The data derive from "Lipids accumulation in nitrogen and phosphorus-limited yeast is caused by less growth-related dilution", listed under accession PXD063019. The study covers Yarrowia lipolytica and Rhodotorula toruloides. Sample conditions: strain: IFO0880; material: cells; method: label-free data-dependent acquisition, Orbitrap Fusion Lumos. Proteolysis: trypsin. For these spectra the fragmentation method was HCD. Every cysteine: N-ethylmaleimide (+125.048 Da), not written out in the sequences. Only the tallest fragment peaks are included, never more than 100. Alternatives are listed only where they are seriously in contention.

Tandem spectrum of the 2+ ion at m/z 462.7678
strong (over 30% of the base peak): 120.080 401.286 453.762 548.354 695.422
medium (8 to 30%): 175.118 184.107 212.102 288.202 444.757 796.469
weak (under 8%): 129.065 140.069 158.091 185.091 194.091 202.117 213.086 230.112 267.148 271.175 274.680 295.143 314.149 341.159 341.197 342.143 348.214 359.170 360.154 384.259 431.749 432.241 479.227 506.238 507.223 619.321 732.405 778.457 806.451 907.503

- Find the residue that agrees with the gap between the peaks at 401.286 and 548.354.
  The gap equals 147.068 and corresponds to phenylalanine (F), which has a residue mass of 147.068.

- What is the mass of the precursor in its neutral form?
  Evaluating 2 × (m/z − 1.00728) gives 923.521 Da.

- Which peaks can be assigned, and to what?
  120.080,immonium F
158.091,y1-NH3
175.118,y1
202.117,a2
212.102,b2-H2O
213.086,b2-NH3
230.112,b2
267.148,FF-CO internal
271.175,y2-NH3
274.680,y4++
288.202,y2
295.143,FF internal
348.214,y5++
359.170,b3-H2O
360.154,b3-NH3
384.259,y3-NH3
401.286,y3
453.762,p-H2O++
506.238,b4-H2O
507.223,b4-NH3
548.354,y4
619.321,b5-H2O
695.422,y5
732.405,b6-H2O
778.457,y6-H2O
796.469,y6

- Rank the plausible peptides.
  QTFFLLR
Confidence: 99%

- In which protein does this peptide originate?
  type I protein arginine methyltransferase (Rt10032_c10g4330, A0A511KIU7, Rhodotorula toruloides), residues 509 to 515; it is shared, with other genes numbering 2.

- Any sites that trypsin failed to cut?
  Zero missed sites.

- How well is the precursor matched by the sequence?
  The expected m/z is 462.7687, making the error -2.0 ppm.